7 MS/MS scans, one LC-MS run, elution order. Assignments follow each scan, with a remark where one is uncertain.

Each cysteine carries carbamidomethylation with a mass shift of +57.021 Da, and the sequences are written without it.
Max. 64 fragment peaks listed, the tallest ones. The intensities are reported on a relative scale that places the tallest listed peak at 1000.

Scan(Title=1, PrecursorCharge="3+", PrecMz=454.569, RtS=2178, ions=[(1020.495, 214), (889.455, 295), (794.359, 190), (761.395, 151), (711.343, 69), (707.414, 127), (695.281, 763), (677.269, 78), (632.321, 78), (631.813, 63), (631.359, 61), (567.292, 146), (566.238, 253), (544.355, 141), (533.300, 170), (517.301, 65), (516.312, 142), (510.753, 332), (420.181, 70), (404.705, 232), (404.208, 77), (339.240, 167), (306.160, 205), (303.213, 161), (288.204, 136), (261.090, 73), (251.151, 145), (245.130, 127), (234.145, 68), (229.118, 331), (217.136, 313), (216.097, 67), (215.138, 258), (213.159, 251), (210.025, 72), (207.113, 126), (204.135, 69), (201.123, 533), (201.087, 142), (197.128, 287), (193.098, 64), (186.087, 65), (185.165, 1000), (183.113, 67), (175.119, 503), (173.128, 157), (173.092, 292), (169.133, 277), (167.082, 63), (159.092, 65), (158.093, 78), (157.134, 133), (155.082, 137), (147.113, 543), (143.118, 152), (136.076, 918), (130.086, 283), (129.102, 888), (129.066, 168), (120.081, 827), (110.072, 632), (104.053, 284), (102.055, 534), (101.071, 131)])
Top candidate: VEIMECRPLSK
Probability: 95%
Modifications: only the fixed ones
Theoretical neutral mass: 1360.6843 Da
Assignments: {"y1-H2O": 129.10, "y1": 147.11, "Imm-E": 102.06, "a2": 201.12, "y8^2+": 510.75, "b2": 229.12, "y7": 889.46, "Imm-M": 104.05, "y1-NH3": 130.09, "y8": 1020.50, "y9^2+": 567.29, "y2": 234.15, "y10^2+": 631.81}

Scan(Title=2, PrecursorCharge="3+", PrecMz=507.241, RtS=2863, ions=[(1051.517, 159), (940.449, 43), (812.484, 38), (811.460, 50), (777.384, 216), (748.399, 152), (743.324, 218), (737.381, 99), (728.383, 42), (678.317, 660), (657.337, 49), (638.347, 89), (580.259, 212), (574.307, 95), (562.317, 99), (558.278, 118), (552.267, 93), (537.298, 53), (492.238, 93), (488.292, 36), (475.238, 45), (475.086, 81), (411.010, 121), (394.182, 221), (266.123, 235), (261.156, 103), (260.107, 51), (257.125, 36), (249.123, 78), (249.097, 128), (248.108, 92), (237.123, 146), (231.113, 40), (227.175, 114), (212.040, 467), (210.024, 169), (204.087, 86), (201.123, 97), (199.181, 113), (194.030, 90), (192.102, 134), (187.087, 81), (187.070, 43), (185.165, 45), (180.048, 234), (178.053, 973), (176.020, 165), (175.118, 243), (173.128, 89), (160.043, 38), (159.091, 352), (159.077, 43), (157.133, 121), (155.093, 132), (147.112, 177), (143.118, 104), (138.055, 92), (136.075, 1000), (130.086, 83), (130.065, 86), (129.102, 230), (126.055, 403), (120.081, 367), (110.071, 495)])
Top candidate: unassigned

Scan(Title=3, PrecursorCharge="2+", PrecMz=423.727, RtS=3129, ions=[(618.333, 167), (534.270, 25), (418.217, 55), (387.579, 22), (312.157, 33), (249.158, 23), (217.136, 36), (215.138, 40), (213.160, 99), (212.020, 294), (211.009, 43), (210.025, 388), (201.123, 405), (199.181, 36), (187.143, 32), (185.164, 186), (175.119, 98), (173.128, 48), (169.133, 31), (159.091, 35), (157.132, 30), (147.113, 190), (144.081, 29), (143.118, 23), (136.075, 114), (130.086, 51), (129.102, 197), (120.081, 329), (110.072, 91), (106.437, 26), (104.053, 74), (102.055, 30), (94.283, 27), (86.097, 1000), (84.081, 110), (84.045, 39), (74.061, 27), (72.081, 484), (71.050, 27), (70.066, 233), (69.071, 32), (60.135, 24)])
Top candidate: unknown

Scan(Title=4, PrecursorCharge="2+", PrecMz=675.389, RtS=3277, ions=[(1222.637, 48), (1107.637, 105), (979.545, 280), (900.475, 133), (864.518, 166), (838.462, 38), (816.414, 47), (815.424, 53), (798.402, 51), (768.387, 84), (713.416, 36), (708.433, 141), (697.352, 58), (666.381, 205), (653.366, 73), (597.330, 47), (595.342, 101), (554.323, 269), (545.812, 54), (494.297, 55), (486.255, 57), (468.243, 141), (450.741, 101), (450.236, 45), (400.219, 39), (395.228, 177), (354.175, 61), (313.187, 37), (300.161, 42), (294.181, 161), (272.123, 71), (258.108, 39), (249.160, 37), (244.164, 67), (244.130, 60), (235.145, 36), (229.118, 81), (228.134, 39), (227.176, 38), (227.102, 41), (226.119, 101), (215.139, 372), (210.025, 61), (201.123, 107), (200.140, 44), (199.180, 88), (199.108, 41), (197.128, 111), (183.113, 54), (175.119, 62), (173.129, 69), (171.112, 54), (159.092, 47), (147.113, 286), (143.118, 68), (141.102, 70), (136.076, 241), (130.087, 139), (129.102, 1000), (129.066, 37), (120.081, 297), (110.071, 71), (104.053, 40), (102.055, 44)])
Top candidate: ILGSDGVLTSLFK
Probability: 98%
Modifications: none
Theoretical neutral mass: 1348.7602 Da
Assignments: {"y1-H2O": 129.10, "Imm-F": 120.08, "y1": 147.11, "y9": 979.55, "prec-H2O^2+": 666.38, "y8": 864.52, "y2": 294.18, "b5-H2O": 468.24, "y6": 708.43, "y1-NH3": 130.09, "y5": 595.34, "a2": 199.18, "int DGV": 272.12, "b5": 486.26, "y4": 494.30, "b2": 227.18, "b9-H2O": 838.46}

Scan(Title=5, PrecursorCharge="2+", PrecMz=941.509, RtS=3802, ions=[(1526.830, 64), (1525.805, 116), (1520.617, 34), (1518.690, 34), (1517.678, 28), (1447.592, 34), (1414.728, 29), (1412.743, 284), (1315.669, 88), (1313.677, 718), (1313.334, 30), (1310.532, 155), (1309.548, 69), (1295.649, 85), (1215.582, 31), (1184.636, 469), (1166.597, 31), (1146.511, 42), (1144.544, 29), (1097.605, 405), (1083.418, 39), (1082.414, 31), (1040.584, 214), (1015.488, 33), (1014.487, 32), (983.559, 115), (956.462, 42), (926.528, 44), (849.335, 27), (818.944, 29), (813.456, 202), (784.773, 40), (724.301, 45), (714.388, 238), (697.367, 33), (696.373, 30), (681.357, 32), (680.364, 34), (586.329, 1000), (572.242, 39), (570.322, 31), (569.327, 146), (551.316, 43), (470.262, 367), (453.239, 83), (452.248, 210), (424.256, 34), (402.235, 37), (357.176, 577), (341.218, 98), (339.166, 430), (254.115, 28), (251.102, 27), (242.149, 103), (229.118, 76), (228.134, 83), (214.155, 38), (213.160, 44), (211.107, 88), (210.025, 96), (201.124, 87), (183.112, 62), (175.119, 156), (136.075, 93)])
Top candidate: not identified

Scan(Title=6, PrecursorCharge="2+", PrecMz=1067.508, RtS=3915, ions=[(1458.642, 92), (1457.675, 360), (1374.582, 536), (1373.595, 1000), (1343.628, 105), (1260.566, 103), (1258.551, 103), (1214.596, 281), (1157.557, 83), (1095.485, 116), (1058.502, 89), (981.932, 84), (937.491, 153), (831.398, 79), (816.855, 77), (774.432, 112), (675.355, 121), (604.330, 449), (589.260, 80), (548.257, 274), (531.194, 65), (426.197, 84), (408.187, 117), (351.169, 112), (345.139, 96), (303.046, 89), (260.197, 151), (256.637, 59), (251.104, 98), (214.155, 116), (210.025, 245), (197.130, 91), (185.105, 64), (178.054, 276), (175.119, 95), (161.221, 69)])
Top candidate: QLGSGYANEGGYYGITQDIK
Probability: 90%
Modifications: none
Theoretical neutral mass: 2133.0015 Da
Assignments: {"y5": 604.33, "y13": 1457.68, "y11": 1214.60, "y8": 937.49, "y2": 260.20, "a2": 214.16, "y7": 774.43, "y12": 1343.63, "int TQD": 345.14, "prec-H2O^2+": 1058.50, "b5-NH3": 426.20, "y10": 1157.56, "b6-NH3": 589.26}

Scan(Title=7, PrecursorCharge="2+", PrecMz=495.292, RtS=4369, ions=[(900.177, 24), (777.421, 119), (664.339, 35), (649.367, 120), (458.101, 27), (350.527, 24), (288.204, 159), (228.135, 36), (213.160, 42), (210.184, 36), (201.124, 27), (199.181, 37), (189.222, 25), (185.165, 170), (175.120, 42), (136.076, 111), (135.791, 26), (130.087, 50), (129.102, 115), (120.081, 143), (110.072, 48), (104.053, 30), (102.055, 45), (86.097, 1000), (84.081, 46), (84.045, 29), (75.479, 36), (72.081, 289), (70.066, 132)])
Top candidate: no reliable match

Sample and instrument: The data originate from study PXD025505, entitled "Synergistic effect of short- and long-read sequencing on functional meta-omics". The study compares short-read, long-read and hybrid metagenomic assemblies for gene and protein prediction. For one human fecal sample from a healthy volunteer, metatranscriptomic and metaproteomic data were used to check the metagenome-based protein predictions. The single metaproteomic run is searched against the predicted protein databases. Sample conditions: organism: human gut metagenome; material: feces; clinical group: healthy; extract: protein fraction from sequential DNA/RNA/protein extraction, in-gel tryptic digest. Proteins were subjected to digestion with trypsin. The spectra were recorded on Q Exactive HF.